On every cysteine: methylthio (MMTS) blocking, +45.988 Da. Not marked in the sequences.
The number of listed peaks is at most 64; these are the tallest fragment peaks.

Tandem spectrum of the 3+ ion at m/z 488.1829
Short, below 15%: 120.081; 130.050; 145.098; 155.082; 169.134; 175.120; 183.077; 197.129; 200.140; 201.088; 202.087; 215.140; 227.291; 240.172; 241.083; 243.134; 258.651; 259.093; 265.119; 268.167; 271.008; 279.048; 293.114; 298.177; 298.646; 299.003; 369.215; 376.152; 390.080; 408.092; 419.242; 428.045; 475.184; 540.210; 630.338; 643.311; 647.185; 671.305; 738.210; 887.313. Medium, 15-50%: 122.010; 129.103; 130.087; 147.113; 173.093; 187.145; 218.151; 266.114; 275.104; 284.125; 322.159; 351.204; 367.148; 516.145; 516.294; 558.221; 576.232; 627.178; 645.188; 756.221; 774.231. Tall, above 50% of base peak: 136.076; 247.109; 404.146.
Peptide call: (-18.01)-EYEATLEECCAK (moderate)
Explained peaks:
247.11 a2
136.08 Imm-Y
404.15 b3
756.22 y6-H2O
774.23 y6
645.19 y5
275.10 b2
516.15 y4
129.10 y1-H2O
218.15 y2
147.11 y1
558.22 b5-H2O
367.15 y3
173.09 int AT
627.18 y5-H2O
130.09 y1-NH3
576.23 b5
187.15 int TL-CO
475.18 b4
390.08 int EEC-H2O
183.08 int EA-H2O
201.09 int EA
887.31 y7
215.14 int TL
259.09 int EE
265.12 int YE-CO
197.13 int TL-H2O
241.08 int EE-H2O
293.11 int YE
376.15 a3
299.00 int CC
155.08 int AT-H2O
200.14 y2-H2O
279.05 int EC
243.13 int LE
145.10 int AT-CO
428.05 int ECC
271.01 int CC-CO
408.09 int EEC
671.31 b6-H2O

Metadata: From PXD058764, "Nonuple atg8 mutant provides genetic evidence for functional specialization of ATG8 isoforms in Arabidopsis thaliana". The sample originates from Arabidopsis thaliana. Recorded for this sample: strain: Col-0; material: seedlings, 7-day-old; extract: streptavidin pull-down of biotinylated proteins, on-bead trypsin digest. The protease here was trypsin. Peptides were fragmented with HCD and the spectra were recorded on Orbitrap Exploris 480.